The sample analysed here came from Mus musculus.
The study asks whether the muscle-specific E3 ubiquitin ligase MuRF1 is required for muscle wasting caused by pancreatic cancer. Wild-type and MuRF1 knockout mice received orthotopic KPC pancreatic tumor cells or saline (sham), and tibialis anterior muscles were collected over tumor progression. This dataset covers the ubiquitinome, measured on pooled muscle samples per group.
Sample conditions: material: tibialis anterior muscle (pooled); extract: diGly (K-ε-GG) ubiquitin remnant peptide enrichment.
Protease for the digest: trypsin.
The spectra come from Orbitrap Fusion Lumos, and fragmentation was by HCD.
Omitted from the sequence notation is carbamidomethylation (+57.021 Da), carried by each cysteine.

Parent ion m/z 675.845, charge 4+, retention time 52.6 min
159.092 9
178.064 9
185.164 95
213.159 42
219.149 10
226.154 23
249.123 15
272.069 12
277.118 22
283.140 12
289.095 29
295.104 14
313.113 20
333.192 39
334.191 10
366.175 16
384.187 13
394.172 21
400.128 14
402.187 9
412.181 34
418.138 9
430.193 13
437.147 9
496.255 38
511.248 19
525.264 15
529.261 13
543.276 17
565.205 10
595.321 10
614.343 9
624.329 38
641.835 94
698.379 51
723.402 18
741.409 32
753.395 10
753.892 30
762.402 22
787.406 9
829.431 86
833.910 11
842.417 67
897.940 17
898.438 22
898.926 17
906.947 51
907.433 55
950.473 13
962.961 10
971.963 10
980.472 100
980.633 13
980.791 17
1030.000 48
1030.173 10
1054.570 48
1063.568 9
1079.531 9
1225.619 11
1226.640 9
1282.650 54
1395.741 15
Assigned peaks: 333.192 (y2) | 496.255 (y3) | 595.321 (y4) | 829.431 (y6) | 1054.570 (y8) | 1225.619 (y10) | 1282.650 (y11) | 641.835 (y11^2) | 1395.741 (y12) | 698.379 (y12^2) | 762.402 (y13^2) | 842.417 (y14^2) | 906.947 (y15^2) | 980.472 (y16^2) | 1030.000 (y17^2) | 1079.531 (y18^2) | 213.159 (b2) | 543.276 (b6) | 741.409 (b8) | 753.892 (y13-17^2) | 833.910 (y14-17^2) | 897.940 (y15-18^2) | 898.438 (y15-17^2) | 971.963 (y16-17^2) | 525.264 (b6-18) | 624.329 (b7-18) | 723.402 (b8-18) | 185.164 (a2) | 226.154 (int PK) | 249.123 (int FE-28) | 277.118 (int FE) | 289.095 (int CQ) | 400.128 (int ECQ-18) | 418.138 (int ECQ) | 437.147 (int FEC) | 565.205 (int FECQ) | 159.092 (immonium W)
Proposed sequence: LVEGGSVVFECQIGGNPKPHVYWK
Est. probability: 0.99
Could also be: nothing close
Modified residues: only the fixed ones; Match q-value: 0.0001; Neutral mass: 2699.351 Da; Residues the ladder does not order: L1-V2, E3-S6, G15-N16, P17-K18, P19-H20, W23-K24